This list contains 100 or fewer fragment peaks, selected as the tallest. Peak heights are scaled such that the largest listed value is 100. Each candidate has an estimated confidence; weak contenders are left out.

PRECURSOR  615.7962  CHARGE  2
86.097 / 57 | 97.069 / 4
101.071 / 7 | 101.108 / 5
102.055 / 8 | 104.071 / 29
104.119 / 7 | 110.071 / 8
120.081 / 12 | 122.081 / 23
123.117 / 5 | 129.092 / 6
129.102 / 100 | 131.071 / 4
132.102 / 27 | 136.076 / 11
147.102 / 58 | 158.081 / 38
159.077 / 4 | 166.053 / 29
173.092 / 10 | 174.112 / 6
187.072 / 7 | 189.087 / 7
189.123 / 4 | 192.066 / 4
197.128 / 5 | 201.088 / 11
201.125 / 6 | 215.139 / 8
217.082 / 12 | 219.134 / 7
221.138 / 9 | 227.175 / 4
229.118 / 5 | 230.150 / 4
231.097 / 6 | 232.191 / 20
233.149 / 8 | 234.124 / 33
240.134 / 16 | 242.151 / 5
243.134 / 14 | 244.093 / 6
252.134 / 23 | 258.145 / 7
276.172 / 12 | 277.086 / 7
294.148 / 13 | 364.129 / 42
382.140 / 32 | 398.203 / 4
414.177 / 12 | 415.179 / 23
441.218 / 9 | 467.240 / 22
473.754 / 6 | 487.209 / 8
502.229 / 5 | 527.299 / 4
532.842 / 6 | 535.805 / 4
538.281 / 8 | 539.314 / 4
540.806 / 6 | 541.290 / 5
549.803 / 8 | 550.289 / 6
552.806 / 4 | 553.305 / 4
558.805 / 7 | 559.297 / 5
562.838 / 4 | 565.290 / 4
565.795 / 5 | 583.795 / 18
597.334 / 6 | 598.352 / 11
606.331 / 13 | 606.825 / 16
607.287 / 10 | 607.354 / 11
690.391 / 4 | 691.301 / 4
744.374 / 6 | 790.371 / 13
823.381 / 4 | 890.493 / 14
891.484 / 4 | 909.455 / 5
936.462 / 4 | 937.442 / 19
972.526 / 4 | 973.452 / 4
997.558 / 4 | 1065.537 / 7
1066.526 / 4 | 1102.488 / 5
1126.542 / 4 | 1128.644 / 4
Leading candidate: KENDGFVFKM(ox)
Posterior probability: 90%
Backbone bonds with an ion: 7 of 9; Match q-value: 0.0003; Source protein: M-phase inducer phosphatase 2 (CDC25B, P30305); Organism: Homo sapiens
Annotation: 101.11 -> a1, 102.06 -> immonium E, 120.08 -> immonium F, 166.05 -> y1, 230.15 -> a2, 240.13 -> b2-H2O, 258.15 -> b2, 294.15 -> y2, 441.22 -> y3, 583.80 -> prec-CH4SO 2+, 607.29 -> prec-NH3 2+, 691.30 -> b6, 744.37 -> y6, 790.37 -> b7, 937.44 -> b8, 973.45 -> y8, 1065.54 -> b9, 1102.49 -> y9

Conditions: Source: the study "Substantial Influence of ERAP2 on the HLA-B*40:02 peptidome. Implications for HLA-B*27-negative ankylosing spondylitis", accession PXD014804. The sample material stems from Homo sapiens. Recorded for this sample: strain: HMy2.C1R transfected with HLA-B*40:02; material: B lymphoblastoid cells; extract: HLA class I-bound peptides (W6/32 immunoaffinity, acid elution). Digestion enzyme: none used. Instrument: Q Exactive; fragmentation: HCD.